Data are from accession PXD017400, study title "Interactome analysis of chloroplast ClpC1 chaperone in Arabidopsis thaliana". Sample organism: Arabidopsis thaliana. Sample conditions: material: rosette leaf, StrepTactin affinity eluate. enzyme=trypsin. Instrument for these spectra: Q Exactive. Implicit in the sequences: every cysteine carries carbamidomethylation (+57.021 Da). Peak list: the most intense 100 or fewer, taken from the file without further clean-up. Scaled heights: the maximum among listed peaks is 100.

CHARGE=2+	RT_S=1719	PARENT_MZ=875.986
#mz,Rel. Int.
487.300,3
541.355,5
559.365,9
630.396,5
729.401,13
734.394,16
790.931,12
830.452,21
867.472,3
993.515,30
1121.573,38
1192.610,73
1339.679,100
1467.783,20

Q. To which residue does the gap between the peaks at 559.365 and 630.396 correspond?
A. The spacing comes out at 71.031. That corresponds to alanine (A), residue mass 71.037.

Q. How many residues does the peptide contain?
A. The peptide is 17 residues long.

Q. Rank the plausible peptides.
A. AVLKFAQYTGANAIAGR
Confidence in the match: almost certain, 99%
Lower-ranked matches: none

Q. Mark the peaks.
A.
487.300 → y(5)
729.401 → y(8)
830.452 → y(9)
993.515 → y(10)
1121.573 → y(11)
1192.610 → y(12)
1339.679 → y(13)
1467.783 → y(14)
734.394 → y(14)²⁺
790.931 → y(15)²⁺
559.365 → b(5)
630.396 → b(6)
541.355 → b(5)-H2O
867.472 → precursor-NH3²⁺

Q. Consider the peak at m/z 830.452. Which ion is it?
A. Peak at m/z 830.452, assigned y(9): the last 9 residues (TGANAIAGR), charge 1+.

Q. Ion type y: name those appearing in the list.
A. y5, y8, y9, y10, y11, y12, y13, y14 and y15.